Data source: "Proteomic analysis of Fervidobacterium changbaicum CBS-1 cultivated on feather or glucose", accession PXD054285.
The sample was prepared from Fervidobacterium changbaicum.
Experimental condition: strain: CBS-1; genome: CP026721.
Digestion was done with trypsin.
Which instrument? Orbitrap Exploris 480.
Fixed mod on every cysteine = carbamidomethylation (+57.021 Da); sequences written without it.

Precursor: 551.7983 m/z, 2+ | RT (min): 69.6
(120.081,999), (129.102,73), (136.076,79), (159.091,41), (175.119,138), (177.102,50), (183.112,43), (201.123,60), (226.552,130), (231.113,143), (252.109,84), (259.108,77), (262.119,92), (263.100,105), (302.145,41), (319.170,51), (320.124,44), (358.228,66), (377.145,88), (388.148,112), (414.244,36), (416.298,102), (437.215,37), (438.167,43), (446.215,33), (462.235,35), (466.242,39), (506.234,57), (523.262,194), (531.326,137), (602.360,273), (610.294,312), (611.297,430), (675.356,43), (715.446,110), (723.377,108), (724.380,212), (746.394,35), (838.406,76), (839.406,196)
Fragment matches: y1 = 175.119 | y3 = 416.298 | y4 = 531.326 | y5 = 602.360 | y6 = 715.446 | y6²⁺ = 358.228 | b2 = 259.108 | b3 = 388.148 | a2 = 231.113 | Imm-F = 120.081
Top hit: [-17.0265]-QFELADKIR, probability 99%
Elemental formula: C50H79N13O15 | Precursor error: +0.2 ppm | Matched intensity: 43% | Bond coverage: 6 of 8 | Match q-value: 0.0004 | Protein's organism: Fervidobacterium changbaicum